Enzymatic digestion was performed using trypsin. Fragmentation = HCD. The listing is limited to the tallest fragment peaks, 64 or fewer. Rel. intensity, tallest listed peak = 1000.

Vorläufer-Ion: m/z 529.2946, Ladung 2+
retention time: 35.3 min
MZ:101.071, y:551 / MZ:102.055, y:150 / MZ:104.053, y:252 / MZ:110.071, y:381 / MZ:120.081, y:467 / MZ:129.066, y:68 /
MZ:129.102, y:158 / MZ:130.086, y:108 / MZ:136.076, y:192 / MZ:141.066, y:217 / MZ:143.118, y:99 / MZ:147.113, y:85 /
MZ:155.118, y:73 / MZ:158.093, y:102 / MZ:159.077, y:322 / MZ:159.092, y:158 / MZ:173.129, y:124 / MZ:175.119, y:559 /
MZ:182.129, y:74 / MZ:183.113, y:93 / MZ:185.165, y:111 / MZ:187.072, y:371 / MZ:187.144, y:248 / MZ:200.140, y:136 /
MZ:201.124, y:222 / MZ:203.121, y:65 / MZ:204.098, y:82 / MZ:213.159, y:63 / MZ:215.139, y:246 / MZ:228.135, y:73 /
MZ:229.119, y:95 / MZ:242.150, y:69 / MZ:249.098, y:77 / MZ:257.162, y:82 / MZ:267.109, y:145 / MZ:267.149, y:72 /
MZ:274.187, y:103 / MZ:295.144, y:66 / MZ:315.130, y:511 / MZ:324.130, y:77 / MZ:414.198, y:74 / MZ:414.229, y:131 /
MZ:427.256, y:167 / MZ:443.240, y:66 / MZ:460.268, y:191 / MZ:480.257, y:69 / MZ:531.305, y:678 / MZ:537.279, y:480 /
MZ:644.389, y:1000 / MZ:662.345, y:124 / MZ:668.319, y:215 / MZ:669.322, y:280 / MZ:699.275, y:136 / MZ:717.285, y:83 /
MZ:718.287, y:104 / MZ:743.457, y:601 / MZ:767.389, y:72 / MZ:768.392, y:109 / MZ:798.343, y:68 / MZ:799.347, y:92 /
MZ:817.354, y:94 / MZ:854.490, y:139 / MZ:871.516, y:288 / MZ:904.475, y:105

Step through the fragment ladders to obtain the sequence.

Given a precursor m/z of 529.2946 and a charge of 2+, the neutral mass equals 1056.575 Da.

y series (read from the C-terminus; start 19.018, water plus a proton):
y1 175.119: +156.101 = R
y2 274.187: +99.068 = V
y3 460.268: +186.081 = W
y4 531.305: +71.037 = A
y5 644.389: +113.084 = L/I
y6 743.457: +99.068 = V
y7 871.516: +128.059 = Q
Delta mass, final y ion to intact peptide (MH+): 186.07 = a gap that could be W, or A + D, or E + G

Take a proton (1.007) as the start and read the b series from the N-terminus:
b ion 187.072: +186.065 = a gap that could be W, or A + D, or E + G
b ion 315.130: +128.058 = Q
b ion 414.198: +99.068 = V

These steps get as far as [gap 186.065]QVLAWVR, leaving the gaps open. Each L may be isoleucine.

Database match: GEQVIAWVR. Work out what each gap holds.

186.065 = GE (calculated 186.064)
Its calculated mass is 1056.572 Da, and the precursor gives 1056.575.

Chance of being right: 99%
Fragment ions: 101.071 imm. Q; 102.055 imm. E; 158.093 y1-NH3; 159.077 a2; 159.092 imm. W; 175.119 y1; 185.165 int VI-CO; 187.072 b2; 200.140 int QV-CO; 213.159 int VI; 228.135 int QV; 257.162 y2-NH3; 274.187 y2; 315.130 b3; 414.198 b4; 443.240 y3-NH3; 460.268 y3; 531.305 y4; 644.389 y5; 743.457 y6; 854.490 y7-NH3; 871.516 y7
Probably mixed in: EHGYETVVMGASFR, 3+, precursor 528.25. Ions: 267.109 b2; 324.130 b3; 480.257 y4; 537.279 y5; 668.319 y6; 717.285 b6; 767.389 y7